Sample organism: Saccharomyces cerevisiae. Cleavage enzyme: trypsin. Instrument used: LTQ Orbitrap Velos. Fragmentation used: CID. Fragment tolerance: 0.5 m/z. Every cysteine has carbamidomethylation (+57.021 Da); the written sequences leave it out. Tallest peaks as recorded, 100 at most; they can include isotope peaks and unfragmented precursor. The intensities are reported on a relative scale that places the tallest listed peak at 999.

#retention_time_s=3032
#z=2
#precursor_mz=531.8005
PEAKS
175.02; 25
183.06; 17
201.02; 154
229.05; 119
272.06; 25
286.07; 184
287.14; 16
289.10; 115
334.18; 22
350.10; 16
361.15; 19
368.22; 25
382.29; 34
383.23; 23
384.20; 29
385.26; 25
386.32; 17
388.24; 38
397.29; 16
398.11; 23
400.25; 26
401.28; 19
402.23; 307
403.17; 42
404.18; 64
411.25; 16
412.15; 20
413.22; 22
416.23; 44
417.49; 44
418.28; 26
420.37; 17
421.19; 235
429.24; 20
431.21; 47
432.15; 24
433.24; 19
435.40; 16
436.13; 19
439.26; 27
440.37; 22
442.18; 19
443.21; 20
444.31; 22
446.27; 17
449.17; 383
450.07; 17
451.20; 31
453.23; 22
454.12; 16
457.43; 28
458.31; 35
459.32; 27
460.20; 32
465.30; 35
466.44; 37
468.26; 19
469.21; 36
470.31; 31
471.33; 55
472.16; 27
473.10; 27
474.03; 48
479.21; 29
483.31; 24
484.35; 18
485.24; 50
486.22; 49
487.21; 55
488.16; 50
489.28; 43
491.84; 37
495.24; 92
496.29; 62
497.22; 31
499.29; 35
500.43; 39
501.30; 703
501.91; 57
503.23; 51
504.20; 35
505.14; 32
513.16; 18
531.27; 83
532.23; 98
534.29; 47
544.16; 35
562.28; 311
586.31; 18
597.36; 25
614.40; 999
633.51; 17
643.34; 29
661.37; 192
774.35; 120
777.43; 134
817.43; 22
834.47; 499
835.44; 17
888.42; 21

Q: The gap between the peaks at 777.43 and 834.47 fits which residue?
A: It works out to 57.04, which fits glycine (G) (residue mass 57.02).

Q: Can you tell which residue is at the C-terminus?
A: Residue: arginine (R).

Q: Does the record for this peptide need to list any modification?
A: Nope.

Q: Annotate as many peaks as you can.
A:
175.02 y1
289.10 y2
402.23 y3
501.30 y4
614.40 y5
777.43 y6
834.47 y7
229.05 b2
286.07 b3
449.17 b4
562.28 b5
661.37 b6
774.35 b7
888.42 b8
384.20 y3-18
597.36 y5-17
817.43 y7-17
431.21 b4-18
544.16 b5-18
643.34 b6-18
201.02 a2
421.19 a4
403.17 y3 isotope
450.07 b4 isotope
835.44 y7 isotope

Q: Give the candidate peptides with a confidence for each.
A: DLGYIVLNR
Confidence: almost certain, 99%
Close rivals: none